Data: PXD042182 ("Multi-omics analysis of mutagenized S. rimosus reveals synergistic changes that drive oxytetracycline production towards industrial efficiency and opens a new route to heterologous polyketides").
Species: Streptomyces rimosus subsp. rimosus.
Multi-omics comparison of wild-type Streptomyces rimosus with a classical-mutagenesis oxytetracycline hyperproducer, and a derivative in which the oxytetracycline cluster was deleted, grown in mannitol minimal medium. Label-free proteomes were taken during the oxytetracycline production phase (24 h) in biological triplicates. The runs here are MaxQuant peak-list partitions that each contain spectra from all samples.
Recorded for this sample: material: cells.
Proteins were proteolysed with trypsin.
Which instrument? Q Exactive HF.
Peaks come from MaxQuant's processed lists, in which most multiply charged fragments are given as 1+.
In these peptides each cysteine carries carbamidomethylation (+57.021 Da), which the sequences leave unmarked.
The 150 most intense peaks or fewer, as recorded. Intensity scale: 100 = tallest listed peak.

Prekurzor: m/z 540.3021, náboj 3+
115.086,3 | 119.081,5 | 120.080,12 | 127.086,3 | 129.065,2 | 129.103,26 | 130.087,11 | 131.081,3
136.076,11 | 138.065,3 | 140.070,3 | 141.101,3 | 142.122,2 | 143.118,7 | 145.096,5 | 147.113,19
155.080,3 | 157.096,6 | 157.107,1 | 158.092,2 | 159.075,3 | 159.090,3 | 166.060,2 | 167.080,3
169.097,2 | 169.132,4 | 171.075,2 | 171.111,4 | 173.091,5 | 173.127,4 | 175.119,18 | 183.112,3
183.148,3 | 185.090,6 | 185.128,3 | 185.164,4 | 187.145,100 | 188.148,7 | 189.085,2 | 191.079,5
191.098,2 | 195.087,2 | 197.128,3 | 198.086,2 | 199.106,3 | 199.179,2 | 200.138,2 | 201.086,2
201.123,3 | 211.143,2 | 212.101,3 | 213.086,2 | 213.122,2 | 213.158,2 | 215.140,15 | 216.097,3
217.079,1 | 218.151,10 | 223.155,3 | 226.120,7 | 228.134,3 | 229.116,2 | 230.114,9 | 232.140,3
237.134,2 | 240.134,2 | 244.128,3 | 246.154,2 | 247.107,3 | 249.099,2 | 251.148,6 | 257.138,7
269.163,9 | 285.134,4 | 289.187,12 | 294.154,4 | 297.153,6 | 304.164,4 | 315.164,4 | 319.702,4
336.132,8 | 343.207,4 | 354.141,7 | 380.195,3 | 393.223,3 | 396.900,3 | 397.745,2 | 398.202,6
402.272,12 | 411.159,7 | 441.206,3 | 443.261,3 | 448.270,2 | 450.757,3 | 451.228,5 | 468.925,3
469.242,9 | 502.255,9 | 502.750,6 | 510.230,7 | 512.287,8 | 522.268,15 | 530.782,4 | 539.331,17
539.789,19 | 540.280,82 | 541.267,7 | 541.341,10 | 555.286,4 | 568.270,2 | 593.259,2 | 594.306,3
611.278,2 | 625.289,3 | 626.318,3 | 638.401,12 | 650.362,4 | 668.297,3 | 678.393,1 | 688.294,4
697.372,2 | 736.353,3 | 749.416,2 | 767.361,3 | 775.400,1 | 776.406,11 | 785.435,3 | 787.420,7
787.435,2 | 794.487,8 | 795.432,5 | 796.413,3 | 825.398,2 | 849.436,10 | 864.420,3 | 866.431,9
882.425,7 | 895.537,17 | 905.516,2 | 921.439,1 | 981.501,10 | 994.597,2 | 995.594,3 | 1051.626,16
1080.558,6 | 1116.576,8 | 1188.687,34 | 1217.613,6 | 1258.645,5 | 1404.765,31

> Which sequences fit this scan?
TISEHGVTGVVHLAAK
Chance of being right: 99%
Close rivals: nothing close

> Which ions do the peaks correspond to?
187.145 [a2], 540.280 [a5], 1188.687 [y12], 1404.765 [y14], 129.103 [y1-18], 147.113 [y1], 895.537 [y9], 1051.626 [y11], 215.140 [b2], 289.187 [y3], 402.272 [y4], 638.401 [y6], 130.087 [y1-17], 981.501 [b10], 218.151 [y2], 794.487 [y8], 336.132 [SEH-18 internal], 354.141 [SEH internal], 882.425 [b9], 188.148 [a2+i], 1217.613 [b12], 1080.558 [b11], 251.148 [HL internal], 157.096 [GV internal], 145.096 [y3(2+)], 315.164 [GVTG internal], 319.702 [y6(2+)], 650.362 [y13-18(2+)], 294.154 [HGV internal], 468.925 [y14(3+)], 393.223 [GVVH internal], 159.075 [TG internal], 201.123 [y2-17], 625.289 [b6], 864.420 [b9-18], 185.128 [LA internal], 131.081 [TG-28 internal], 223.155 [HL-28 internal], 197.128 [b2-18], 994.597 [y10], 195.087 [HG internal], 825.398 [b8], 200.138 [y2-18], 448.270 [y9(2+)], 397.745 [y8(2+)], 568.270 [b5], 237.134 [VH internal]